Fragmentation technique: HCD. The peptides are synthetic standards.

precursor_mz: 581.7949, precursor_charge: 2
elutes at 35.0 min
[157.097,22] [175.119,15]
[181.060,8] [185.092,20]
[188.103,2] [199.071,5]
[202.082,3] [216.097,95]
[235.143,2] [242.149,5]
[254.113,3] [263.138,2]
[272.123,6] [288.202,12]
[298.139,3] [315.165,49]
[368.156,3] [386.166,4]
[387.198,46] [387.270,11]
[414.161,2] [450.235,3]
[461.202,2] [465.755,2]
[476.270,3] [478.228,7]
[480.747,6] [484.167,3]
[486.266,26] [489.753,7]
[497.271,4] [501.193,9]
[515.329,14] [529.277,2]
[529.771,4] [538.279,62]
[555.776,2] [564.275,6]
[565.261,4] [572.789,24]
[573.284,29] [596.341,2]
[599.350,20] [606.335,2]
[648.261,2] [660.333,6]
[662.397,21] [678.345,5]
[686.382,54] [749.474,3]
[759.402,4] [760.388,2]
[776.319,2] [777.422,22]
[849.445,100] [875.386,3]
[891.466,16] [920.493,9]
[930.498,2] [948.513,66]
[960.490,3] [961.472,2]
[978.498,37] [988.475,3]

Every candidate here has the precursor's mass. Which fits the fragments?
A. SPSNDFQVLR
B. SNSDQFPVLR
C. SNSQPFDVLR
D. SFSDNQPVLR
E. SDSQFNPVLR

A
Ion types: b and y; matched: 18 for A, 8 for B, 8 for C, 7 for D and 7 for E.

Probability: 0.99
Identified fragments: y9 2+ at 538.279, y8 at 978.498, p-NH3 2+ at 573.284, p-H2O 2+ at 572.789, y6 at 777.422, a2 at 157.097, y5 at 662.397, b2 at 185.092, y7 at 891.466, y1 at 175.119, y4 at 515.329, y2 at 288.202, y3 at 387.270, b5 at 501.193, y8 2+ at 489.753, b3 at 272.123, y8-H2O 2+ at 480.747, y9-NH3 2+ at 529.771, b4 at 386.166, b5-NH3 at 484.167, b8 at 875.386, b4-H2O at 368.156, y8-H2O at 960.490, SN internal at 202.082, b9 at 988.475, b3-H2O at 254.113, y9-H2O 2+ at 529.277, y8-NH3 at 961.472, b7 at 776.319, PSND internal at 414.161, b6 at 648.261
Another precursor seems to contribute: SQVYSLVPDR, 2+, precursor 582.31. Ions: b2 at 216.097, b3 at 315.165, y3 at 387.198, b4 at 478.228, y4 at 486.266, b5 at 565.261, y5 at 599.350, b6 at 678.345, y6 at 686.382, y7 at 849.445, y8 at 948.513